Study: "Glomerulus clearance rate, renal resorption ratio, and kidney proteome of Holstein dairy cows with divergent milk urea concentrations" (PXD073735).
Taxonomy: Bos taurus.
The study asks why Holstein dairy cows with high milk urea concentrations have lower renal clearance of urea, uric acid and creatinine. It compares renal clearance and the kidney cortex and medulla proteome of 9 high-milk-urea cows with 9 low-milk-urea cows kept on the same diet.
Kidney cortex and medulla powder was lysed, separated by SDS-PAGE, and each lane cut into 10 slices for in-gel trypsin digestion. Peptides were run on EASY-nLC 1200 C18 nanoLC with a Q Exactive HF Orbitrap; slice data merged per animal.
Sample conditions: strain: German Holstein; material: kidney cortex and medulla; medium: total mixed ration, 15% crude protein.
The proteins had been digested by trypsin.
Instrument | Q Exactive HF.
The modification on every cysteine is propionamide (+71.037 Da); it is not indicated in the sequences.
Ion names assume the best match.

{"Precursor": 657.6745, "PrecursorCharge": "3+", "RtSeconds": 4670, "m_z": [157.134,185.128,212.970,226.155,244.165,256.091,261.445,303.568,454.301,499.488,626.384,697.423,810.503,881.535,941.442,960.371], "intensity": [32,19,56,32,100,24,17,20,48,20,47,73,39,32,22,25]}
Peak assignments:
m/z 244.165: y2 +PK
m/z 454.301: y4 +PI
m/z 626.384: y6 +AT
m/z 697.423: y7 +A
m/z 810.503: y8 +L
m/z 881.535: y9 +A
m/z 226.155: y2-H2O
m/z 256.091: b3-H2O
m/z 157.134: internal AI-CO
m/z 185.128: internal AI
Top candidate: GTDECAIESIALAATPIPK
Estimated confidence: strong, 90%
Theoretical neutral mass: 1970.0030 Da
Bond coverage: 6 of 18
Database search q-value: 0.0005
Observed mass: 1970.002 Da